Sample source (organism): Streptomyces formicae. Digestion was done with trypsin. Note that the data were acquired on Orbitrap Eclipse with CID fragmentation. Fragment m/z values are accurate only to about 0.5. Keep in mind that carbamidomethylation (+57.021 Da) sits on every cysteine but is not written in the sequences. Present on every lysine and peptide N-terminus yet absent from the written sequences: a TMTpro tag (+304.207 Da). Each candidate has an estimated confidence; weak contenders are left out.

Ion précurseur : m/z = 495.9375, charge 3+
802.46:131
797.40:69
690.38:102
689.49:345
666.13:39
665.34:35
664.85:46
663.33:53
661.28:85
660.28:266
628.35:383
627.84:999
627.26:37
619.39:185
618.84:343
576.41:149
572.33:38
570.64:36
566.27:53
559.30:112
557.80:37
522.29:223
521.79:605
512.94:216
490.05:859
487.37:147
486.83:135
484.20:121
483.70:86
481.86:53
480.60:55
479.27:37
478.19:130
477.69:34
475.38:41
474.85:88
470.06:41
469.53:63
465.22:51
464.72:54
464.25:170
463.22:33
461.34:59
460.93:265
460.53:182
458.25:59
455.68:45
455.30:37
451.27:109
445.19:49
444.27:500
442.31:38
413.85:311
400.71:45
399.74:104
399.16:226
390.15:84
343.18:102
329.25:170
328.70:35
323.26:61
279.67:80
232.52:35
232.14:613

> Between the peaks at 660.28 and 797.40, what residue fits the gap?
Here the gap is 137.12, a match for histidine (H) with its residue mass of 137.06.

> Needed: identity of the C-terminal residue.
R, that is, arginine.

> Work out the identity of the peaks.
232.14 [y2+], 444.27 [y4+], 559.30 [y5+], 660.28 [y6+], 797.40 [y7+], 399.16 [y7++], 463.22 [b2+], 576.41 [b3+], 689.49 [b4+], 413.85 [b5++], 464.25 [b6++], 521.79 [b7++], 627.84 [b9++], 618.84 [b9-H2O++], 490.05 [precursor-H2O+++], 445.19 [y4+ M+1], 661.28 [y6+ M+1], 690.38 [b4+ M+1]

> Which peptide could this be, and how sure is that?
ASLLHTDPDGR
How sure: 99%
Also possible: none close

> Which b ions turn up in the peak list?
b2, b3, b4, b5, b6, b7 and b9.